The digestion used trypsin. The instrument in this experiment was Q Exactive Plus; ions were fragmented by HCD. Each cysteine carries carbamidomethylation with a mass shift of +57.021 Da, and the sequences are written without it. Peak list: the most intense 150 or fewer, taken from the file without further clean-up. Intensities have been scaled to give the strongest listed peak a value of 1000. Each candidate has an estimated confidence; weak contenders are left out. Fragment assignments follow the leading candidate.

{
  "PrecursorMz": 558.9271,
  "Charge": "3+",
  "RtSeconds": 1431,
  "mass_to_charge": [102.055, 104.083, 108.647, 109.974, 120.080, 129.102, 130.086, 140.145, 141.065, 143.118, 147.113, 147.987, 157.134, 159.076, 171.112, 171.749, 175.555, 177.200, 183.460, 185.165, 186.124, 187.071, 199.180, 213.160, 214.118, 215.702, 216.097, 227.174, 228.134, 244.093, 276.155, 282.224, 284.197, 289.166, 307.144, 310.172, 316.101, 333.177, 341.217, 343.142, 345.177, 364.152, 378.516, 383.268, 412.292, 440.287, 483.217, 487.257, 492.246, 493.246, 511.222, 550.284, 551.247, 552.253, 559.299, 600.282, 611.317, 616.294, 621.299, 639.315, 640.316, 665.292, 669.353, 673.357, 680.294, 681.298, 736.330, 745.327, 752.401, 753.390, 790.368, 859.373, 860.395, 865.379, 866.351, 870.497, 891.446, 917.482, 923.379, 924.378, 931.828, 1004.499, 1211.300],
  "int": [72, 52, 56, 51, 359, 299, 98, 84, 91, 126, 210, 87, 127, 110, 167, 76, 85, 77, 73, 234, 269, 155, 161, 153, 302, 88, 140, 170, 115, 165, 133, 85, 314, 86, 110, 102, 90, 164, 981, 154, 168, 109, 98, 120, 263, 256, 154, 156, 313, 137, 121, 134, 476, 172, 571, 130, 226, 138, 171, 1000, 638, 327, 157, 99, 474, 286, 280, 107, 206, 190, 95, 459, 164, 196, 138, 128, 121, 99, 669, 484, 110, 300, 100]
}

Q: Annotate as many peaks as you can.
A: 147.113 y1+ +K, 276.155 y2+ +E, 551.247 y5+ +GM[+15.9949]A, 680.294 y6+ +E, 866.351 y8+ +GE, 923.379 y9+ +G, 345.177 b3+ +KTD, 492.246 b4+ +F, 639.315 b5+ +F, 752.401 b6+ +I, 129.102 y1-H2O+, 130.086 y1-NH3+, 616.294 y6-CH4SO+, 621.299 b5-H2O+, 611.317 a5+, 228.134 internal IGG, 244.093 internal GGE, 364.152 internal TDF, 511.222 internal TDFF, 102.055 immonium E, 120.080 immonium F, 493.246 b4+ M+1, 552.253 y5+ M+1, 640.316 b5+ M+1, 681.298 y6+ M+1, 924.378 y9+ M+1

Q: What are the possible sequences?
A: KTDFFIGGEEGM[+15.9949]AEK 99%

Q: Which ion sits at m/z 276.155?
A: The ion observed at m/z 276.155 is y2+. It represents the last 2 residues (EK), charge 1+.

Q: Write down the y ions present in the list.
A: y1, y2, y5, y6, y8 and y9.